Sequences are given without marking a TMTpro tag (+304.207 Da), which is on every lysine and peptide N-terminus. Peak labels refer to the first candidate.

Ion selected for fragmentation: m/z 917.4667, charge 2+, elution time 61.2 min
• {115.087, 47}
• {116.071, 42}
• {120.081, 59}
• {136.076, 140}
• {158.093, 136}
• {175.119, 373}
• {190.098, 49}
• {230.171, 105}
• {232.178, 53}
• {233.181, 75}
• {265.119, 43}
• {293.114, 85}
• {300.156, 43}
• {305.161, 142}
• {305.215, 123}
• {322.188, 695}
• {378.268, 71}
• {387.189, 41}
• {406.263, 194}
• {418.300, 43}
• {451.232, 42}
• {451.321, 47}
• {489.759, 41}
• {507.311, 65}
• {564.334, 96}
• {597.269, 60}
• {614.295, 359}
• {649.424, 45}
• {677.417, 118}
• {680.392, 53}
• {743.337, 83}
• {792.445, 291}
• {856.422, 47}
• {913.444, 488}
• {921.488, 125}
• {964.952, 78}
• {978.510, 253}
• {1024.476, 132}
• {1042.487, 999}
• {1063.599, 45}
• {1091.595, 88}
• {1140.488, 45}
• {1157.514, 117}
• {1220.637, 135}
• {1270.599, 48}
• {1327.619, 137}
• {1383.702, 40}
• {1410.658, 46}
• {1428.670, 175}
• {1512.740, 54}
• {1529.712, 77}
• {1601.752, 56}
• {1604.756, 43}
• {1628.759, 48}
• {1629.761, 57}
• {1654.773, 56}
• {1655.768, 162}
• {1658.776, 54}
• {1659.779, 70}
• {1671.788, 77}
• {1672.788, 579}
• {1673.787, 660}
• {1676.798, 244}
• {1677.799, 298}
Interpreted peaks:
m/z 120.081: immonium F
m/z 136.076: immonium Y
m/z 158.093: y1-17
m/z 175.119: y1
m/z 265.119: internal-EY-28
m/z 293.114: internal-EY
m/z 300.156: internal-EGL
m/z 305.161: y2-17
m/z 305.215: tag ion
m/z 322.188: y2
m/z 378.268: a1
m/z 387.189: internal-TGLD
m/z 406.263: b1
m/z 451.232: y3
m/z 507.311: b2
m/z 564.334: b3
m/z 597.269: y4-17
m/z 614.295: y4
m/z 649.424: a4
m/z 677.417: b4
m/z 743.337: y5
m/z 792.445: b5
m/z 856.422: y6
m/z 913.444: y7
m/z 921.488: b6
m/z 978.510: b7
m/z 1024.476: y8-18
m/z 1042.487: y8
m/z 1063.599: a8
m/z 1091.595: b8
m/z 1140.488: y9-17
m/z 1157.514: y9
m/z 1220.637: b9
m/z 1270.599: y10
m/z 1327.619: y11
m/z 1383.702: b10
m/z 1410.658: y12-18
m/z 1428.670: y12
m/z 1512.740: b11
Candidate: TTGLDEGLEYEFR (confidence 99%)
Modified residues: only the fixed ones | Elemental formula: C75[13C]7H125N17[15N]2O28 | Error: +3.9 ppm | Backbone bonds with an ion: 12 of 12 | Protein match: Titin (Ttn, A2ASS6) | Precursor neutral mass: 1832.919 Da | Residues whose order the peaks leave open: none

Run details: The sample under study is from Mus musculus. Sample details: material: heart tissue; fraction: 40. Proteins were proteolysed with trypsin. Spectra were acquired by HCD fragmentation; the instrument was Q Exactive HF.